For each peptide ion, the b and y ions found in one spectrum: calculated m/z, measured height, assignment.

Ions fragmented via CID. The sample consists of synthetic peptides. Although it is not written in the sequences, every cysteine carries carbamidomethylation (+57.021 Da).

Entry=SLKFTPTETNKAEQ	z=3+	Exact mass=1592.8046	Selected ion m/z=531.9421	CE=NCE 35
# ProductMz | Height | annotation
201.123 | 12 | b_2
276.119 | 24 | y_2
329.218 | 24 | b_3
337.697 | 12 | b_6++
345.674 | 71 | y_6++
347.156 | 24 | y_3
388.221 | 71 | b_7++
410.196 | 36 | y_7++
452.742 | 60 | b_8++
460.720 | 12 | y_8++
475.251 | 48 | y_4
476.287 | 36 | b_4
503.266 | 107 | b_9++
509.246 | 83 | y_9++
559.770 | 12 | y_10++
560.288 | 24 | b_10++
577.334 | 71 | b_5
589.294 | 95 | y_5
624.335 | 83 | b_11++
659.854 | 179 | b_12++
674.387 | 36 | b_6
690.342 | 131 | y_6
697.352 | 71 | y_12++
724.375 | 1000 | b_13++
775.435 | 48 | b_7
819.384 | 48 | y_7
904.477 | 24 | b_8

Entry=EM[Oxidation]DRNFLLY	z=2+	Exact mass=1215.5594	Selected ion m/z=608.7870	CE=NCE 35
# ProductMz | Height | annotation
182.081 | 50 | y_1
295.165 | 220 | y_2
405.166 | 10 | b_6++
408.249 | 20 | y_3
461.708 | 250 | b_7++
518.250 | 1000 | b_8++
548.213 | 10 | b_4
555.318 | 10 | y_4
662.256 | 10 | b_5
809.325 | 50 | b_6
825.462 | 10 | y_6
922.409 | 400 | b_7
940.489 | 10 | y_7
1035.493 | 120 | b_8

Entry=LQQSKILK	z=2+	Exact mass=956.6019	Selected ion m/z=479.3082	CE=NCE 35
# ProductMz | Height | annotation
147.113 | 70 | y_1
242.150 | 370 | b_2
260.197 | 80 | y_2
349.713 | 20 | b_6++
358.737 | 10 | y_6++
370.208 | 50 | b_3
373.281 | 70 | y_3
406.255 | 40 | b_7++
422.766 | 210 | y_7++
457.241 | 60 | b_4
501.376 | 30 | y_4
585.336 | 40 | b_5
588.408 | 240 | y_5
698.420 | 230 | b_6
716.466 | 1000 | y_6
811.504 | 280 | b_7
844.525 | 30 | y_7